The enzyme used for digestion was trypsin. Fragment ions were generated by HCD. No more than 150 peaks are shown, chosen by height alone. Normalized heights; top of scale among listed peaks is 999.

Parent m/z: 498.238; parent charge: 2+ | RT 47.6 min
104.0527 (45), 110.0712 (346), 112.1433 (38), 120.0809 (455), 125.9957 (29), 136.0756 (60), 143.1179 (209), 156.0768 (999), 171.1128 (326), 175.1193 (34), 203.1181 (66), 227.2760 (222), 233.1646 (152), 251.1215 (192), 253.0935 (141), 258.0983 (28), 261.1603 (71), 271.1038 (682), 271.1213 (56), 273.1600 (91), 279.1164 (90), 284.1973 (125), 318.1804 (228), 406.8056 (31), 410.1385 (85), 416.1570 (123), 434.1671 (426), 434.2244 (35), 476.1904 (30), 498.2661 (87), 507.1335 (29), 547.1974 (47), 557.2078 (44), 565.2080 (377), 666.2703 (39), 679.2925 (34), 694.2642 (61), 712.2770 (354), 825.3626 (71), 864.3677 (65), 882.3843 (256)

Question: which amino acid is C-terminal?
It is histidine (H).

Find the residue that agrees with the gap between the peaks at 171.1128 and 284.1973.
Gap of 113.0845 observed, consistent with residue mass 113.0841 for leucine or isoleucine (L/I).

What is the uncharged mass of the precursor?
Multiplying (m/z − 1.00728) by 2 gives a neutral mass of 994.461 Da.

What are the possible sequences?
IGLFMYDH
How sure: 0.99

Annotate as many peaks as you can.
104.0527 -> M immonium, 110.0712 -> H immonium, 120.0809 -> F immonium, 136.0756 -> Y immonium, 143.1179 -> a2, 156.0768 -> y1, 171.1128 -> b2, 233.1646 -> internal LF-CO, 251.1215 -> internal FM-CO, 253.0935 -> y2-H2O, 261.1603 -> internal LF, 271.1038 -> y2, 279.1164 -> internal FM, 284.1973 -> b3, 318.1804 -> internal GLF, 410.1385 -> internal MYD, 416.1570 -> y3-H2O, 434.1671 -> y3, 547.1974 -> y4-H2O, 557.2078 -> internal FMYD, 565.2080 -> y4, 694.2642 -> y5-H2O, 712.2770 -> y5, 825.3626 -> y6, 864.3677 -> y7-H2O, 882.3843 -> y7

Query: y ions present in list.
y1, y2, y3, y4, y5, y6 and y7.